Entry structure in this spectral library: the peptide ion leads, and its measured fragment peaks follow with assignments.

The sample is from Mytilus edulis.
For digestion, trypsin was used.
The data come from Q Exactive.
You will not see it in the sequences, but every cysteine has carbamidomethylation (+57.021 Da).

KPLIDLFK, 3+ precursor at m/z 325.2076
70.066	46	immonium P
84.081	352	immonium K-17
86.097	999	immonium L/I
88.040	134	immonium D
95.086	21	?
97.065	34	?
99.044	23	?
101.107	30	a_1
113.060	20	?
120.081	236	immonium F
123.081	35	?
129.102	239	y_1-18
130.086	176	y_1-17
131.070	26	?
139.075	24	?
147.113	257	y_1
183.113	37	?
183.149	46	PL-28 internal
199.181	21	?
201.123	132	ID-28 internal
209.128	109	b_2-17
211.143	50	PL internal
226.155	188	b_2
229.118	82	ID internal
233.164	48	?
276.171	45	y_2-18
276.207	30	?
294.181	262	y_2
294.215	17	?
304.201	98	?
321.228	300	b_3-18
322.207	70	?
330.182	11	?
339.238	406	b_3
407.262	65	y_3
439.254	50	PLID internal
452.322	98	b_4
504.278	41	y_4-18
522.291	89	y_4
567.350	65	b_5
Conf.: 99%

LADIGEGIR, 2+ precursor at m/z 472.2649
69.070	23	?
70.065	50	?
72.081	70	?
84.044	34	immonium E-18
84.081	61	?
86.096	999	immonium L/I
110.071	53	?
120.080	96	?
129.102	64	?
130.086	34	?
136.075	229	?
147.112	48	?
157.133	240	a_2
158.092	25	y_1-17
175.118	97	y_1
185.128	131	b_2
186.122	42	?
187.071	20	AD internal
200.139	35	?
201.122	79	?
204.134	29	?
215.139	33	?
228.134	29	?
244.092	28	GEG internal
249.159	77	?
275.171	23	?
300.154	139	b_3
307.142	35	?
328.198	23	y_3-17
345.222	68	y_3
367.197	27	?
474.267	25	y_4
531.287	247	y_5
553.259	37	?
618.353	38	?
644.369	162	y_6
666.340	63	?
717.399	42	?
759.397	222	y_7
830.446	99	?
Conf.: 99%